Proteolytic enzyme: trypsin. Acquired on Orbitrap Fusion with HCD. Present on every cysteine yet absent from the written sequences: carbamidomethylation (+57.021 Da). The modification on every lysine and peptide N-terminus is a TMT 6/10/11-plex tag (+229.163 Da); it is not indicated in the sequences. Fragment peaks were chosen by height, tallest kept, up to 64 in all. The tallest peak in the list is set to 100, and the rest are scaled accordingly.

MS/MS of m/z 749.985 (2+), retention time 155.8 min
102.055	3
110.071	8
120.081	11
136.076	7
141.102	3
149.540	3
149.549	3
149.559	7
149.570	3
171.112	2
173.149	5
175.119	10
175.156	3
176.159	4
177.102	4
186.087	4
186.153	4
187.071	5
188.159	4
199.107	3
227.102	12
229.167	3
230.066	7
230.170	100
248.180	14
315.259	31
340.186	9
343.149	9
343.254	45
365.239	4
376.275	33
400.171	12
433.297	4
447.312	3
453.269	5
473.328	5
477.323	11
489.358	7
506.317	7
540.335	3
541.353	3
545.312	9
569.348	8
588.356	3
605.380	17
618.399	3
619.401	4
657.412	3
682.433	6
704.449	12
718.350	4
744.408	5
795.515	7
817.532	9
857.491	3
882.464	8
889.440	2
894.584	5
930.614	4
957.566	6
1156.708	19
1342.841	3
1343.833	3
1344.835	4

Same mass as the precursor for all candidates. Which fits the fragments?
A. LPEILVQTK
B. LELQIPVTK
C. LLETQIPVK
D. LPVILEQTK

Which one? A, LPEILVQTK.

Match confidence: secure, 99%
Peak annotations: imm E (102.055) | cleaved tag (230.170) | a1 (315.259) | internal PEI (340.186) | b1 (343.254) | y1 (376.275) | internal PEIL (453.269) | y2 (477.323) | a3 (541.353) | b3 (569.348) | y3-NH3 (588.356) | y3 (605.380) | b4 (682.433) | y4 (704.449) | b5 (795.515) | y5 (817.532) | b6 (894.584) | y6 (930.614) | y8 (1156.708)